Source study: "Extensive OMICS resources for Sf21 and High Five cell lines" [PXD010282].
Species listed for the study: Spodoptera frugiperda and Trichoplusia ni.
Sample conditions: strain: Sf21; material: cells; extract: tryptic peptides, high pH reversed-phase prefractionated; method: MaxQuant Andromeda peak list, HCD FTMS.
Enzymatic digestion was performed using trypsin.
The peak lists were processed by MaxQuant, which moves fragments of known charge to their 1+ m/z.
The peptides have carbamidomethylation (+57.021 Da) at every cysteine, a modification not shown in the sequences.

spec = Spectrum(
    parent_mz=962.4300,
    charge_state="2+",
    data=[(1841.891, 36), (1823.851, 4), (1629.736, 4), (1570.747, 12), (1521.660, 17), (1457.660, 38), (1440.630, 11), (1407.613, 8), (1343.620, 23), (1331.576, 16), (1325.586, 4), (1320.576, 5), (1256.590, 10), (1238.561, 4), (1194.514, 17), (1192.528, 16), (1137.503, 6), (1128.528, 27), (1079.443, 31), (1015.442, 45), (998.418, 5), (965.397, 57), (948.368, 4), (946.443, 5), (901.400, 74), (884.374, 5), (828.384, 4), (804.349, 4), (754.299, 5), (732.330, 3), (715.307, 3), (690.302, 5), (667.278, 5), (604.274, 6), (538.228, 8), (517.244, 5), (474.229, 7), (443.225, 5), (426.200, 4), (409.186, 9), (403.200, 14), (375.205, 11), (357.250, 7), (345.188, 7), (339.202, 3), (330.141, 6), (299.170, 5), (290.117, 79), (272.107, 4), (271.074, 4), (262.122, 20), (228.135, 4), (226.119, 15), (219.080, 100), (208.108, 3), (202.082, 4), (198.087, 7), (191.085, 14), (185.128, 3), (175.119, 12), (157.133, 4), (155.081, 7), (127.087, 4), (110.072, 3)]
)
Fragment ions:
- b2-CH4SO+, 155.081
- internal-AI-CO, 157.133
- y1+, 175.119
- internal-AI, 185.128
- a2+, 191.085
- internal-NS, 202.082
- b2+, 219.080
- b3-CH4SO+, 226.119
- internal-IN, 228.135
- a3+, 262.122
- b3-H2O+, 272.107
- b3+, 290.117
- internal-AIN, 299.170
- internal-NSQ, 330.141
- b4-CH4SO+, 339.202
- y3-CH4SO+, 345.188
- a4+, 375.205
- b4+, 403.200
- y3+, 409.186
- internal-INSQ, 443.225
- y4-CH4SO+, 474.229
- b5+, 517.244
- y4+, 538.228
- b6+, 604.274
- y6-CH4SO+, 690.302
- b7-NH3+, 715.307
- b7+, 732.330
- y6+, 754.299
- y7-CH4SO+, 804.349
- b8-NH3+, 828.384
- y8-CH4SO+, 901.400
- y8-NH3+, 948.368
- y8+, 965.397
- y9-CH4SO+, 1015.442
- y9+, 1079.443
- y10-CH4SO+, 1128.528
- y10+, 1192.528
- y11-CH4SO+, 1256.590
- y11+, 1320.576
- y12-CH4SO+, 1343.620
- y12+, 1407.613
- y13-CH4SO+, 1457.660
- y13+, 1521.660
- y14-CH4SO+, 1570.747
Call: M[Oxidation]AAINSQLNPNSEESM[Oxidation]R [0.99]
Error: -0.4 ppm
Bonds covered: 12 of 16
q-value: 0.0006
Stretches of unproven order: M1-A2, P10-N11, S12-E13, S15-M16